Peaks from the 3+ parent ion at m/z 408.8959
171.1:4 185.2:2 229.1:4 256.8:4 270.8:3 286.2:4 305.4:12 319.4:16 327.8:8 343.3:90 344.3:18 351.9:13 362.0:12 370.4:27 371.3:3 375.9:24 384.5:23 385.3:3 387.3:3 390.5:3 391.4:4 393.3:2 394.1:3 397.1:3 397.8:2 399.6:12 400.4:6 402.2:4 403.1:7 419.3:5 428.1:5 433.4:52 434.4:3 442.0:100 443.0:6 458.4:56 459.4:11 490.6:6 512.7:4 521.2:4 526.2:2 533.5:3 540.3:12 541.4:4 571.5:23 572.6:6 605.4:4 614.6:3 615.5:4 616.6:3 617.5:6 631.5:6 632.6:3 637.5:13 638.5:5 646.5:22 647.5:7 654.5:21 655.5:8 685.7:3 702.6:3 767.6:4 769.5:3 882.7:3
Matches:
#1 ALHAFNLDPVK [99%]
Mods: none
Molecular formula: C57H89N15O15
Matched intensity: 50%
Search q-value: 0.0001
Matched peaks:
ion	m/z
b2	185.2
b5^2	270.8
b6^2	327.8
y3	343.3
b7^2	384.5
b4	393.3
b8^2	442.0
y4	458.4
y4+i	459.4
b5 or b10^2	540.3
y5	571.5
y5+i	572.6
b6	654.5
b6+i	655.5
b7	767.6
b8	882.7

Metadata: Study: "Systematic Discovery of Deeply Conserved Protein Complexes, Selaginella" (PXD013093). organism=Selaginella moellendorffii. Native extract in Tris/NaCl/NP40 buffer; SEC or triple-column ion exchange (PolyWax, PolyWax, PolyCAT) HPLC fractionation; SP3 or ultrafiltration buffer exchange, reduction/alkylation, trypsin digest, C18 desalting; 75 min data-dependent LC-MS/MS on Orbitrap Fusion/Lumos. Sample conditions: run type: fraction series; material: green tissue; extract: native protein extract, size exclusion chromatography; fraction: SEC fraction 20. Proteolysis: trypsin. Instrument: Orbitrap Fusion Lumos. Fragment m/z values are accurate only to about 0.5.